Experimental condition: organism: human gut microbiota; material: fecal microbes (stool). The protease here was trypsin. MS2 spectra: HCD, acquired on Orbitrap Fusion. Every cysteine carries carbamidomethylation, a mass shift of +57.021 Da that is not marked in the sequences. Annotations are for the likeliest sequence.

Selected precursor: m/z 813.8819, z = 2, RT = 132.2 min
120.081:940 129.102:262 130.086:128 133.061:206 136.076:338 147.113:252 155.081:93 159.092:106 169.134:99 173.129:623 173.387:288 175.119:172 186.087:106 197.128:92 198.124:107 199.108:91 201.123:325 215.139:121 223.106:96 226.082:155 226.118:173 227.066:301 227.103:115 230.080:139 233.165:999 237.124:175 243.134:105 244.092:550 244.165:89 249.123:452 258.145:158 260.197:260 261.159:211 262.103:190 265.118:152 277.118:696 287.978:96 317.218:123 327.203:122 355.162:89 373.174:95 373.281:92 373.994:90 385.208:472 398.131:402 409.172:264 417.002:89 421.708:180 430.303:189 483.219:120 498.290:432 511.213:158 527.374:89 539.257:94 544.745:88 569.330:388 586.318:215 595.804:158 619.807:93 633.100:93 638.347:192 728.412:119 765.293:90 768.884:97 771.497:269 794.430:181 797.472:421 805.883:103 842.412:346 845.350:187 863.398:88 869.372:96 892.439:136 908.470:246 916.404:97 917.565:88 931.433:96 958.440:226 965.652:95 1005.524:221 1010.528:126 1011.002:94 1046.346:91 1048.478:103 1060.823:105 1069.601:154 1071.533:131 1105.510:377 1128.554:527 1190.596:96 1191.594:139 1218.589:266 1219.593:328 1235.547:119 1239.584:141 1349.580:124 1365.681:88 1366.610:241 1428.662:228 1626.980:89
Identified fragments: {"y1 +N": 133.061, "y2 +E": 262.103, "y3 +F": 409.172, "y13": 1366.610, "b2 +FI": 261.159, "b8": 863.398, "b10 +GQ": 1048.478, "b11 +G": 1105.510, "b12 +I": 1218.589, "b13 +F": 1365.681, "y2-H2O": 244.092, "y13-NH3": 1349.580, "b11-NH3^2": 544.745, "a2": 233.165, "a12": 1190.596, "internal IGS": 258.145, "immonium F": 120.081, "a12 13C": 1191.594, "b12 13C": 1219.593}
Likeliest peptide: FIGSSSHFGQGIFEN
Match confidence: firm
Molecular formula: C74H103N19O23 | Theoretical neutral mass: 1625.7474 Da | Intensity explained: 27% | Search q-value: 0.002 | Precursor neutral mass: 1625.749 Da | Termini: one end was not made by the enzyme